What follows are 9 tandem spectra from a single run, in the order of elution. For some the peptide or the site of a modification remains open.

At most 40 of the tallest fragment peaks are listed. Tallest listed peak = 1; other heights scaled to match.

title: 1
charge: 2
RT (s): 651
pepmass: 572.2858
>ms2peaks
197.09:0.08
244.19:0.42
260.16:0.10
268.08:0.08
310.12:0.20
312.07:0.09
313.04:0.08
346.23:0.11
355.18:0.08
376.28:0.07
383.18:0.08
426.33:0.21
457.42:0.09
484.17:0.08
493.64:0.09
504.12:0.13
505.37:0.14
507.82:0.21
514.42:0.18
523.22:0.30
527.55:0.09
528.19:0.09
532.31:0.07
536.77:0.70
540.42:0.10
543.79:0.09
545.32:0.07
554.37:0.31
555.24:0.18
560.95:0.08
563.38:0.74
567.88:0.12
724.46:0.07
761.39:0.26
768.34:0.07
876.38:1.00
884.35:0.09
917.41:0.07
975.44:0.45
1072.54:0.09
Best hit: APVN(+0.98)GAEQTQK
Conf.: 99%
Other contenders: none
Mods: deamidation on N4; Chemical formula: C47H78N14O19; Error: +0.2 ppm; Bonds covered: 6 of 10; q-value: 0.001; Protein: Tight junction protein 1 (Tjp1, P39447); Residues the ladder does not order: G5-E7, T9-K11
Annotation: 268.08 = b3; 355.18 = a4; 376.28 = y3; 383.18 = b4; 504.12 = y4; 536.77 = y10^2+; 563.38 = precursor-18^2+; 761.39 = y7; 768.34 = b8; 876.38 = y8; 975.44 = y9; 1072.54 = y10

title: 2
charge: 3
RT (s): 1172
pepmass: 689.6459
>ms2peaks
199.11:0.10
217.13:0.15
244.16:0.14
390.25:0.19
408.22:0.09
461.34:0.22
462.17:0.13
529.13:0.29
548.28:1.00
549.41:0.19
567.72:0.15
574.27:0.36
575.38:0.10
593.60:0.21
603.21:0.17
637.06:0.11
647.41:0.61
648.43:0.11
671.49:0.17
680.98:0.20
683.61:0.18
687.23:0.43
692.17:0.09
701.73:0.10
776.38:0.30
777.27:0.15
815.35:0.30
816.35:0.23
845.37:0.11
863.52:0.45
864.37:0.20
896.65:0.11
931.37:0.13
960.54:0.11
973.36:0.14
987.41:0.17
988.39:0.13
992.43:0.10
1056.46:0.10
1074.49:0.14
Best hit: RC(+57.02)QEIQN(+0.98)GSESEVSASQR as its M+1 isotope
Conf.: 90%
Other contenders: none
Mods: carbamidomethylation on C2 and deamidation on N7; Chemical formula: C79H132N28O35S; Bonds covered: 11 of 17; Protein: Protein SGT1 homolog (Sugt1, Q9CX34); Residues the ladder does not order: R1-E4, N7-G8, S16-R18
Annotation: 390.25 = y3; 408.22 = b6^2+; 461.34 = y4; 548.28 = y5; 549.41 = y5 M+1; 574.27 = b4; 575.38 = b4 M+1; 647.41 = y6; 648.43 = y6 M+1; 683.61 = precursor-18^3+; 687.23 = b5; 776.38 = y7; 777.27 = y7 M+1; 815.35 = b6; 863.52 = y8; 864.37 = y8 M+1; 987.41 = b8; 988.39 = b8 M+1; 992.43 = y9; 1056.46 = b9-18; 1074.49 = b9

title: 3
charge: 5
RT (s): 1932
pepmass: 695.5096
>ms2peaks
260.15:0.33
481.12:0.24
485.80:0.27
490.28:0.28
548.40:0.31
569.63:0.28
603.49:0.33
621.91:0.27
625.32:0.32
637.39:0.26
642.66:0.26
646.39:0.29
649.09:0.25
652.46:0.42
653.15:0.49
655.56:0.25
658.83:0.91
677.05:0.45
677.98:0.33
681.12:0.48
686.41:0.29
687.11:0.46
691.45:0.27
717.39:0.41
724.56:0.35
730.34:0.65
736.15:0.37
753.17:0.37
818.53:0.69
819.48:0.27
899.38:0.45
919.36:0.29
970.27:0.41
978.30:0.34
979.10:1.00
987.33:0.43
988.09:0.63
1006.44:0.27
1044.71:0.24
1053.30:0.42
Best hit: EQHQHSDLDSNQTHSAGTMTSSSSTTNIDDLK as its M+1 isotope
Conf.: 90%
Other contenders: none
Mods: none; Chemical formula: C137H218N44O60S; Bonds covered: 12 of 31; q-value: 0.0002; Protein: Cytoskeleton-associated protein 5 (Ckap5, A2AGT5); Residues the ladder does not order: E1-N11, Q12-G17, L31-K32
Annotation: 260.15 = y2; 490.28 = y4; 603.49 = y5; 625.32 = b17^3+; 646.39 = b11^2+; 658.83 = b18^3+; 717.39 = y6; 736.15 = b20^3+; 818.53 = y7; 819.48 = y7 M+1; 919.36 = y8; 987.33 = b18^2+; 1006.44 = y9; 1053.30 = b19^2+

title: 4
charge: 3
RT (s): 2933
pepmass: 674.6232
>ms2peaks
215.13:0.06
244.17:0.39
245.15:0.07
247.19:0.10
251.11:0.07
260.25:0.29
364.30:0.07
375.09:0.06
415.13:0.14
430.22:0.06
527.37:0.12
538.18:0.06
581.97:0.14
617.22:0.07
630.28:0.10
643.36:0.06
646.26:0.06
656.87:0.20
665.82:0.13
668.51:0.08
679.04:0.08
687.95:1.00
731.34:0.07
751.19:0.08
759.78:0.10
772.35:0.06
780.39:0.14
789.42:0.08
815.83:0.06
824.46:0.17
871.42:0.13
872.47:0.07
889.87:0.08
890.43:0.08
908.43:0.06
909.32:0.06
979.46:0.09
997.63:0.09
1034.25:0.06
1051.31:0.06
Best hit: DQMEGSPN(+0.98)SSESFEHIAR
Conf.: 95%
Other contenders: none
Mods: deamidation on N8; Chemical formula: C82H124N24O34S; Error: +2.2 ppm; Bonds covered: 10 of 17; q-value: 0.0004; Protein: Protein PRRC2C (Prrc2c, Q3TLH4); Residues the ladder does not order: D1-Q2, P7-N8, F13-R18
Annotation: 244.17 = b2; 375.09 = b3; 430.22 = y7^2+; 538.18 = y9^2+; 581.97 = y10^2+; 630.28 = b6-18 or y11-18^2+; 687.95 = y12^2+; 731.34 = y13^2+; 759.78 = y14^2+; 772.35 = y6; 824.46 = y15^2+; 889.87 = y16^2+; 1034.25 = b10

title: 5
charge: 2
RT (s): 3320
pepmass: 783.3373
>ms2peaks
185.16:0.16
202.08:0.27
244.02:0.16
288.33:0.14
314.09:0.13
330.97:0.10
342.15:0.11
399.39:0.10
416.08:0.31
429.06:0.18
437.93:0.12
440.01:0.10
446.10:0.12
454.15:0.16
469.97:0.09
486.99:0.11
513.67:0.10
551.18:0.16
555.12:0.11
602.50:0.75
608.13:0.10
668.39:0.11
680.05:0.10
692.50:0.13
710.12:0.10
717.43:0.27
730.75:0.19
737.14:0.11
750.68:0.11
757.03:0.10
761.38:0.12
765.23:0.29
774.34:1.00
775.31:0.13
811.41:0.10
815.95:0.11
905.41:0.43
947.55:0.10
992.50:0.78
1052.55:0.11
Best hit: SNEDQSMGN(+0.98)WQIR
Conf.: 98%
Other contenders: none
Mods: deamidation on N9; Chemical formula: C63H96N20O25S; Error: +1.5 ppm; Bonds covered: 9 of 12; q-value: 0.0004; Protein: Prelamin-A/C (Lmna, P48678); Residues the ladder does not order: S1-N2, M7-G8, I12-R13
Annotation: 185.16 = b2-17; 202.08 = b2; 288.33 = y2; 314.09 = b3-17; 330.97 = b3; 416.08 = y3; 429.06 = b4-17; 446.10 = b4; 602.50 = y4; 717.43 = y5; 905.41 = y7; 992.50 = y8

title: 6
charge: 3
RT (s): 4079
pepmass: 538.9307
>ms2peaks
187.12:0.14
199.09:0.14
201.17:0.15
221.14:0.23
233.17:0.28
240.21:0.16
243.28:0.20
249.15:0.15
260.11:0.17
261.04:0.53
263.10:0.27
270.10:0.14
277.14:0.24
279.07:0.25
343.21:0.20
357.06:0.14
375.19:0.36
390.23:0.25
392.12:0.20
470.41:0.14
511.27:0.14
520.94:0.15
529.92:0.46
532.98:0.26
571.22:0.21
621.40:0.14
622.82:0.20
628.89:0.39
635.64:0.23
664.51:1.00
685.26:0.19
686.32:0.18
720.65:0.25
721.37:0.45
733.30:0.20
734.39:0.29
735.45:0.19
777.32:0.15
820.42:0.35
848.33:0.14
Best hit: QGGMFLTRAMSGNNK as its M+3 isotope
Conf.: 50%
Other contenders: none
Annotation: 243.28 = b3 or y2-18; 261.04 = y2; 357.06 = b4-17 or y3-18; 375.19 = y3; 685.26 = y12^2+; 721.37 = y7; 733.30 = b14^2+ or y14-18^2+

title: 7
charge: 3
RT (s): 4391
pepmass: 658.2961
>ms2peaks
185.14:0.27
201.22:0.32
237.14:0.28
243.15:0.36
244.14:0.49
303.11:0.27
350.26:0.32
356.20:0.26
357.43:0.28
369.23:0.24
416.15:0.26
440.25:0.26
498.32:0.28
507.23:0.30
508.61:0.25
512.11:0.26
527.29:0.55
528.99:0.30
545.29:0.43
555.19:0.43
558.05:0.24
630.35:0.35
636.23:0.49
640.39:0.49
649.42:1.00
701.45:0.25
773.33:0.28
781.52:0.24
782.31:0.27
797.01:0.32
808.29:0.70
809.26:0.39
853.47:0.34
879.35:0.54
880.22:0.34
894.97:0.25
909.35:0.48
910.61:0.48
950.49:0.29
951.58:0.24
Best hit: MLENYEEIAAGDEGQFR as its M+1 isotope
Conf.: 85%
Other contenders: none
Mods: none; Chemical formula: C84H126N22O31S; Bonds covered: 6 of 16; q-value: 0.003; Protein: Cullin-7 (Cul7, Q8VE73); Residues the ladder does not order: M1-E7, G11-D12, G14-R17
Annotation: 356.20 = b3-18; 440.25 = y8^2+; 507.23 = y4; 512.11 = b8^2+; 636.23 = y5; 808.29 = y7; 809.26 = y7 M+1; 879.35 = y8; 880.22 = y8 M+1; 909.35 = b7; 950.49 = y9

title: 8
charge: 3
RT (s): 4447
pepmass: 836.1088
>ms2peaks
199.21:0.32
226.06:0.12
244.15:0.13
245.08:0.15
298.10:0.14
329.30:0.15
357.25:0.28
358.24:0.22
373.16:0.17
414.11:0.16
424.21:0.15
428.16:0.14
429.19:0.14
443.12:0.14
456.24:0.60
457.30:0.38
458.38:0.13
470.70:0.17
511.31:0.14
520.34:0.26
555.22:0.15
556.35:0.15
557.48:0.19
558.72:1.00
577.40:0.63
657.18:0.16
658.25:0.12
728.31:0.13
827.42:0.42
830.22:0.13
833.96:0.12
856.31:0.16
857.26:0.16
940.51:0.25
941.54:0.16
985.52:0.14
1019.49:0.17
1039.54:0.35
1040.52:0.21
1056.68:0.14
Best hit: IRDTPEDIVLEAPASGLAFHPTR as its M+1 isotope
Conf.: 90%
Other contenders: none
Mods: none; Chemical formula: C111H177N31O35; Bonds covered: 9 of 22; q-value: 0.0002; Protein: WD repeat-containing protein 55 (Wdr55, Q9CX97); Residues the ladder does not order: I1-D7, L10-A12, S15-L17, F19-H20, P21-R23
Annotation: 329.30 = y5^2+; 357.25 = a3; 373.16 = y3; 414.11 = b7^2+; 470.70 = b8^2+; 520.34 = b9^2+; 577.40 = y11^2+; 728.31 = y6; 827.42 = b7; 940.51 = b8; 941.54 = b8 M+1; 985.52 = y9; 1039.54 = b9; 1040.52 = b9 M+1; 1056.68 = y10

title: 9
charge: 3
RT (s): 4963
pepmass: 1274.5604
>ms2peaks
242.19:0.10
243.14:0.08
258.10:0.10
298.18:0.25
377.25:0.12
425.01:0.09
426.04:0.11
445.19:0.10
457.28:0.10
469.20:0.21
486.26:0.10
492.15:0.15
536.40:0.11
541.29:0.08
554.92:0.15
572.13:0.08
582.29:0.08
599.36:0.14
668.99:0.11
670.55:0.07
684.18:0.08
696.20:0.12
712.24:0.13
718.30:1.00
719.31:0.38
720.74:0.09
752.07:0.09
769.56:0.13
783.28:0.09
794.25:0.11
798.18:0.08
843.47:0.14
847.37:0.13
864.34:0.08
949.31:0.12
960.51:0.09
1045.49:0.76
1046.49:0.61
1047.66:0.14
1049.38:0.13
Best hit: QLEDILSTYC(+57.02)VDNNQGGPAEEGAQGEPTEPEDTEK as its M+1 isotope
Conf.: 90%
Other contenders: none
Mods: carbamidomethylation on C10; Chemical formula: C157H242N42O67S; Bonds covered: 8 of 34; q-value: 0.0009; Protein: Alpha-taxilin (Txlna, Q6PAM1); Residues the ladder does not order: Q1-L2, E3-D4, L6-E26, P27-T28, P30-E31, T33-K35
Annotation: 242.19 = b2; 377.25 = y3; 469.20 = b4-17; 486.26 = b4; 492.15 = y4; 582.29 = b5-17; 599.36 = b5; 718.30 = y6; 719.31 = y6 M+1; 847.37 = y7; 1045.49 = y9; 1046.49 = y9 M+1

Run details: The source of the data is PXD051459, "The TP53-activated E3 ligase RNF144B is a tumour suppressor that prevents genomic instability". Sample species: Mus musculus. Sample conditions: material: oncogene-expressing (E1A, HRas G12V) mouse embryonic fibroblasts; genotype: Rnf144b knockdown (shRNA); medium: DMEM with 10% FBS. Enzyme used for proteolysis: trypsin. Spectra were recorded on Orbitrap Eclipse using HCD fragmentation. Expect fragment mass errors of up to 0.5 m/z.